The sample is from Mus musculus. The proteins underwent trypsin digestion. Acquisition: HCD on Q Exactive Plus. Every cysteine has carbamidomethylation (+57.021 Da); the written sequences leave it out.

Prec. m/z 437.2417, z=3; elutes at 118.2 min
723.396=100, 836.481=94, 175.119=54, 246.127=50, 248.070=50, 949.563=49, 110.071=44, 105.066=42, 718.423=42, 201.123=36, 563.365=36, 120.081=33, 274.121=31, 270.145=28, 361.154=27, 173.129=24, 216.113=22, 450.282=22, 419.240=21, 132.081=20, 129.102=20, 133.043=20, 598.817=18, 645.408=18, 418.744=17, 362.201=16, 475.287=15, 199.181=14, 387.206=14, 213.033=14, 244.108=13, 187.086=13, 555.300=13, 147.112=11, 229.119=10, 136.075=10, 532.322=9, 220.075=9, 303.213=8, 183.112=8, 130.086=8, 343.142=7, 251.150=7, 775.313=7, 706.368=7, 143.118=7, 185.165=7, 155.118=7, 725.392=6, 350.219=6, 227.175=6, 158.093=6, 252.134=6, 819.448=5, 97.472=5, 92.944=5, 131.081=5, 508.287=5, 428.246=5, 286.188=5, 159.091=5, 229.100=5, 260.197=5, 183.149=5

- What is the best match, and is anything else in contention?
    ISCLLCIFKR	99%

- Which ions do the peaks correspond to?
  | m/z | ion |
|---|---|
| 120.081 | imm F |
| 133.043 | imm C(cam) |
| 158.093 | y1-NH3+ |
| 173.129 | a2+ |
| 175.119 | y1+ |
| 183.112 | b2-H2O+ |
| 199.181 | int LL-CO |
| 201.123 | b2+ |
| 220.075 | int SC-CO |
| 227.175 | int LL |
| 246.127 | int CL-CO |
| 248.070 | int SC |
| 274.121 | int CL |
| 286.188 | y2-NH3+ |
| 303.213 | y2+ |
| 343.142 | b3-H2O+ |
| 361.154 | b3+ |
| 362.201 | y5++ |
| 387.206 | int CLL |
| 418.744 | y6++ |
| 450.282 | y3+ |
| 475.287 | y7++ |
| 555.300 | y8++ |
| 563.365 | y4+ |
| 598.817 | y9++ |
| 706.368 | y5-NH3+ |
| 723.396 | y5+ |
| 819.448 | y6-NH3+ |
| 836.481 | y6+ |
| 949.563 | y7+ |

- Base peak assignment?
  The peak at m/z 723.396 is the ion y5+, which here means the last 5 residues (CIFKR), charge 1+.

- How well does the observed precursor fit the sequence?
  Theoretical m/z = 437.2422, thus error = -1.0 ppm.